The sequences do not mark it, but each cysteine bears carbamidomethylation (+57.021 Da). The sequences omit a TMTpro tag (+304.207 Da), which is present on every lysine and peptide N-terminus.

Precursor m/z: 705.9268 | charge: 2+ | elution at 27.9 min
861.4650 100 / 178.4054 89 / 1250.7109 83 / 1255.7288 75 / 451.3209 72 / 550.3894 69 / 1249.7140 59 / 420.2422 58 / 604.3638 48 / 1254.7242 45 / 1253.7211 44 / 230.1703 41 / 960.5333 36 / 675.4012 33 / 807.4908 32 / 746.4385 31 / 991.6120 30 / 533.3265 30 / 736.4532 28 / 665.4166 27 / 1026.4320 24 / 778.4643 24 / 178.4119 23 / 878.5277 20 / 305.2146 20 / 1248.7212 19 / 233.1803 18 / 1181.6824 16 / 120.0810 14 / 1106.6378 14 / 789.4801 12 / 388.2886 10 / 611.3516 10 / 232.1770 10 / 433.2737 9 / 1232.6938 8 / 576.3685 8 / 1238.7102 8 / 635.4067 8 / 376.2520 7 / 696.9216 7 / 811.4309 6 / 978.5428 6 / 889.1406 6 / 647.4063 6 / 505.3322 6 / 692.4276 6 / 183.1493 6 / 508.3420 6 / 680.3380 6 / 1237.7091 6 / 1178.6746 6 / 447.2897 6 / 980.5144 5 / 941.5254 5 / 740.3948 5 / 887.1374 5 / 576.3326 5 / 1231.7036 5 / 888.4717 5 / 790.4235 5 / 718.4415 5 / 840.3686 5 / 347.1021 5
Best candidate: DLAAADVK
Confidence: 99%
PTMs: only the fixed ones; Elemental formula: C50[13C]14H109N11[15N]4O19; Precursor mass error: +1.1 ppm; Bonds covered: 7 of 7; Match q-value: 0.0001; Protein: Synaptotagmin-like protein 2 (SYTL2, Q9HCH5); Protein's organism: Homo sapiens; Observed mass: 1409.839 Da
Assignments:
y1 451.3209
y2 550.3894
y3 665.4166
y4 736.4532
y5 807.4908
y6 878.5277
y7 991.6120
b1 420.2422
b2 533.3265
b3 604.3638
b4 675.4012
b5 746.4385
b6 861.4650
b7 960.5333
y3-H2O 647.4063
y4-H2O 718.4415
y5-H2O 789.4801
a2 505.3322
a3 576.3685
precursor-H2O^2 696.9216
tag ion 305.2146

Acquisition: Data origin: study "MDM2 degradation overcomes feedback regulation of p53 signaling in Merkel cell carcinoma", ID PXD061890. Sample species: Homo sapiens. The proteins underwent trypsin digestion. Instrument = Orbitrap Fusion Lumos; fragmentation = HCD.